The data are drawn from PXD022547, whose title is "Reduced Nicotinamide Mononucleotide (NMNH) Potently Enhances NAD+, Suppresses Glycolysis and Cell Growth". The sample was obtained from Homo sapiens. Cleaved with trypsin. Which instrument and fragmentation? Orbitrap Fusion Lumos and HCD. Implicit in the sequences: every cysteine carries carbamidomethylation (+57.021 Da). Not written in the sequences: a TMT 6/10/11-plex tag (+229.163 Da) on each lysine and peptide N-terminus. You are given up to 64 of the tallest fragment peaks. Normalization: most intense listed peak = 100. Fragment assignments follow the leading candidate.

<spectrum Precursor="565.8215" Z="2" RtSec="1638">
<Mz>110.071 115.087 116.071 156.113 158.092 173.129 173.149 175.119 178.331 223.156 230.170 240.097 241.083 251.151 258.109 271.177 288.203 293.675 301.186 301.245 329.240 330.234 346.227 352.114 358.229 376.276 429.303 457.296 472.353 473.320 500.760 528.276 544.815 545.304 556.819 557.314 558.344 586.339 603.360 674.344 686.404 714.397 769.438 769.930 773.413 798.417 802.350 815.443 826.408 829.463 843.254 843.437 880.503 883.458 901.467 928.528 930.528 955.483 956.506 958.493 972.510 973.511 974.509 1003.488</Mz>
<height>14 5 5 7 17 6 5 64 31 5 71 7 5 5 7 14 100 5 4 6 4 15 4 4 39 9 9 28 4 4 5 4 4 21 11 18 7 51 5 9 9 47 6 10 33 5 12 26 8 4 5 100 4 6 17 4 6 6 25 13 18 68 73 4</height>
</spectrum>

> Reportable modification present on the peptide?
No modifications to list.

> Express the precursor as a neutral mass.
The neutral mass is 1129.628 Da, from (m/z − 1.00728) × 2.

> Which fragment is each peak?
y1 +R = 175.119, y2 +L = 288.203, y4 +QE = 545.304, y5 +E = 674.344, y6 +V = 773.413, b1 +Q = 358.229, b2 +V = 457.296, b3 +E = 586.339, b4 +Q = 714.397, b5 +E = 843.437, y1-NH3 = 158.092, y2-NH3 = 271.177, y4-NH3 = 528.276, b5-NH3 = 826.408, a1 = 330.234, a2 = 429.303, a3 = 558.344, a4 = 686.404, a5 = 815.443, p-H2O++ = 556.819, internal EQ-H2O = 240.097, internal EQ = 258.109, intact tag = 230.170

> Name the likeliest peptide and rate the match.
{"QVEQELR": "secure, 99%"}